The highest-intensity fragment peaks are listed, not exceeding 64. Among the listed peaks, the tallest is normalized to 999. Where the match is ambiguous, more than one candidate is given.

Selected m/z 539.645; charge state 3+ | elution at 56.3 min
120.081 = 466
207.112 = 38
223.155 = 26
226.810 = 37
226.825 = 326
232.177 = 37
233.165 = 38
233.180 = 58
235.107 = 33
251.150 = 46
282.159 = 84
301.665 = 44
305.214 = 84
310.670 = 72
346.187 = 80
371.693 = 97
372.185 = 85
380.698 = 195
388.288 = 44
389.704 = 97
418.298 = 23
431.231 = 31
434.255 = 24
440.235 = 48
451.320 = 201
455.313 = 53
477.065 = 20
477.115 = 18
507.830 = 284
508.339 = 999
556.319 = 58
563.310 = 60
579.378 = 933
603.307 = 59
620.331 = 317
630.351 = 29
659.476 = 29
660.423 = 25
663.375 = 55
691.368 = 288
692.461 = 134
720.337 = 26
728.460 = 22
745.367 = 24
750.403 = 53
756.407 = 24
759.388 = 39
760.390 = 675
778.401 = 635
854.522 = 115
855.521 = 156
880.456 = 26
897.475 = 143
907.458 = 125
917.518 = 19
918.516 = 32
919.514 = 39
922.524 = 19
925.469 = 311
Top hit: [TMTpro]-SNGGASFIAGK[TMTpro] - near certain
Theoretical neutral mass: 1615.9179 Da | Share of listed intensity explained: 69% | Bonds covered: 9 of 10 | Observed mass: 1615.913 Da
Peak labels: y2 at 508.339, y3 at 579.378, b6-18 at 760.390, b6 at 778.401, immonium F at 120.081, b4 at 620.331, b7 at 925.469, b5 at 691.368, y1 at 451.320, a7 at 897.475, y4 at 692.461, b7-18 at 907.458, cleaved tag at 305.214, b3 at 563.310, b4-17 at 603.307, y9(2+) at 556.319, a5 at 663.375, a6 at 750.403, SF-28 internal at 207.112, SF internal at 235.107

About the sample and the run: The protein sample was treated with trypsin for digestion. Acquired on Orbitrap Fusion Lumos.